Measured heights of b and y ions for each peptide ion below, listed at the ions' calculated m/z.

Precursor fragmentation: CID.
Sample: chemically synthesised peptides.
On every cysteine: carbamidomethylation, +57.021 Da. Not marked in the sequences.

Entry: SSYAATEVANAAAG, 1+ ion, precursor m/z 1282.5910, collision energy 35
573.299	2	y7
581.257	1	b6
702.342	1	y8
710.299	4	b7
803.389	1	y9
809.368	9	b8
880.405	8	b9
994.448	10	b10
1065.485	100	b11
1108.527	8	y12
1136.522	80	b12
1207.559	91	b13

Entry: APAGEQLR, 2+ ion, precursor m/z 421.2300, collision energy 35
169.097	11	b2
175.119	2	y1
240.134	6	b3
273.156	1	y4++
288.203	2	y2
297.156	2	b4
337.185	7	y6++
385.711	100	y7++
416.262	7	y3
545.304	5	y4
554.257	1	b6
602.326	20	y5
667.341	1	b7
673.363	32	y6
770.416	1	y7

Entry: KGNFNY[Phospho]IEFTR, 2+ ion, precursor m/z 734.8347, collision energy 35
276.167	13	y2
300.167	8	b3
333.184	3	y5++
402.657	3	b6++
423.235	70	y3
447.235	13	b4
454.699	3	y6++
459.199	2	b7++
523.721	4	b8++
552.278	63	y4
561.278	7	b5
585.255	15	y8++
597.255	3	b9++
642.276	22	y9++
647.779	9	b10++
665.362	50	y5
670.787	29	y10++
804.308	22	b6
908.391	52	y6
917.392	38	b7
1022.434	100	y7
1046.434	53	b8
1169.503	56	y8
1193.503	24	b9
1283.546	35	y9
1294.550	20	b10
1340.567	87	y10

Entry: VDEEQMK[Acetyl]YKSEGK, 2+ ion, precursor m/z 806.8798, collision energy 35
333.177	3	y3
344.145	5	b3
356.187	2	y6++
420.209	36	y4
441.240	1	y7++
473.188	7	b4
506.760	1	y8++
548.304	24	y5
570.790	7	y9++
601.246	9	b5
635.311	19	y10++
699.832	100	y11++
705.316	1	b11++
711.367	48	y6
732.287	5	b6
733.827	2	b12++
757.346	29	y12++
881.473	40	y7
902.392	17	b7
1012.513	44	y8
1065.456	13	b8
1140.572	17	y9
1193.551	5	b9
1269.614	6	y10
1280.583	7	b10
1398.657	3	y11
1409.625	29	b11
1466.647	8	b12

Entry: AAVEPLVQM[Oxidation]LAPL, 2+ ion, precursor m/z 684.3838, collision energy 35
229.155	31	y2
242.150	2	b3
300.192	3	y3
371.193	10	b4
468.245	2	b5
560.311	5	y5
581.329	5	b6
787.438	3	y7
808.456	5	b8
900.522	2	y8
955.492	2	b9
997.575	23	y9
1068.576	5	b10
1126.618	6	y10
1139.613	100	b11

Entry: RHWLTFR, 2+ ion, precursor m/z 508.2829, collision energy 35
175.119	26	y1
294.167	18	b2
297.169	1	b4++
322.187	7	y2
347.693	3	b5++
421.227	8	b6++
423.235	13	y3
430.232	28	y6++
480.247	23	b3
536.319	14	y4
593.331	22	b4
694.378	18	b5
722.398	48	y5
841.447	46	b6
859.457	100	y6

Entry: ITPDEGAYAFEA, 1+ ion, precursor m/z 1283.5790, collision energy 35
600.266	1	y5
684.320	3	b7
728.325	2	y7
847.383	14	b8
857.368	3	y8
918.420	31	b9
1065.489	41	b10
1069.447	100	y10
1170.495	2	y11
1194.531	54	b11

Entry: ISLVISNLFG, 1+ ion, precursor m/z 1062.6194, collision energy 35
413.276	3	b4
526.360	5	b5
537.267	3	y5
613.392	4	b6
650.351	6	y6
727.435	23	b7
749.419	4	y7
840.519	74	b8
862.503	3	y8
949.535	3	y9
987.587	100	b9

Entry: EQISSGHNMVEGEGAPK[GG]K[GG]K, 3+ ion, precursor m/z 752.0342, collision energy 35
258.108	7	b2
316.198	3	y3++
364.724	31	y4++
371.193	3	b3
389.251	7	y2
400.243	5	y5++
428.754	16	y6++
458.225	2	b4
492.714	3	b9++
493.275	2	y7++
521.786	14	y8++
542.248	5	b10++
545.257	3	b5
586.307	20	y9++
602.278	2	b6
606.769	2	b11++
631.389	10	y3
635.841	8	y10++
699.801	11	b13++
701.361	6	y11++
728.441	100	y4
758.383	2	y12++
763.831	4	b15++
799.478	8	y5
812.357	4	b16++
826.912	6	y13++
853.380	3	b8
855.423	18	y14++
856.500	27	y6
898.939	21	y15++
933.426	7	b17++
942.455	58	y16++
984.420	3	b9
985.543	5	y7
998.997	33	y17++
1042.564	12	y8
1054.495	11	b18++
1063.026	5	y18++
1083.489	6	b10
1171.607	8	y9
1212.531	5	b11
1269.553	2	b12
1270.675	2	y10
1526.654	2	b15

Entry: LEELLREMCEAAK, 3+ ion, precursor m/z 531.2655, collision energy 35
243.134	13	b2
372.177	3	b3
377.727	3	b6++
442.248	1	b7++
485.261	2	b4
497.726	7	y8++
507.768	1	b8++
554.268	10	y9++
578.260	3	y5
610.810	12	y10++
675.331	100	y11++
709.301	1	y6
739.853	25	y12++
838.343	2	y7

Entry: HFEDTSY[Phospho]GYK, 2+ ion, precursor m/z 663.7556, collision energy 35
285.135	82	b2
310.176	4	y2
349.133	2	y5++
359.146	1	b6++
367.198	12	y3
399.657	2	y6++
414.177	11	b3
521.692	2	y8++
529.204	47	b4
590.703	2	b9++
595.226	17	y9++
610.227	13	y4
630.252	11	b5
697.259	16	y5
717.284	4	b6
798.307	66	y6
913.334	58	y7
960.313	9	b7
1017.335	16	b8
1042.376	77	y8
1180.398	43	b9
1189.445	100	y9

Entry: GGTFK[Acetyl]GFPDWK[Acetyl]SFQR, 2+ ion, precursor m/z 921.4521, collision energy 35
303.178	2	y2
369.184	1	b7++
450.246	2	y3
533.272	3	b5
537.278	21	y4
568.264	1	b10++
590.293	2	b6
626.809	1	y9++
707.383	14	y5
737.362	12	b7
813.907	1	y12++
864.431	1	y13++
893.463	17	y6
949.441	5	b9
1008.490	3	y7
1105.542	100	y8
1135.521	3	b10
1252.611	10	y9
1305.626	5	b11
1309.632	23	y10
1392.658	1	b12
1539.727	1	b13
1667.785	2	b14

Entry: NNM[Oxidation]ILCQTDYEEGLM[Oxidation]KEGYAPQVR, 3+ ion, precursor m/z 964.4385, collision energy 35
376.129	10	b3
489.213	8	b4
499.299	7	y4
524.283	2	y9++
570.336	5	y5
597.800	5	y10++
602.297	8	b5
654.342	2	y11++
682.853	11	y12++
733.399	3	y6
747.375	9	y13++
762.327	3	b6
790.421	12	y7
811.896	7	y14++
890.386	4	b7
893.427	16	y15++
919.463	8	y8
950.941	12	y16++
991.434	1	b8
1001.465	26	y17++
1047.558	3	y9
1051.447	3	b17++
1065.494	24	y18++
1079.958	2	b18++
1106.460	4	b9
1145.509	91	y19++
1161.490	4	b19++
1197.008	2	b20++
1202.051	100	y20++
1258.593	52	y21++
1269.524	2	b10
1332.111	13	y22++
1359.098	2	b23++
1364.699	1	y12
1398.566	1	b11
1527.609	2	b12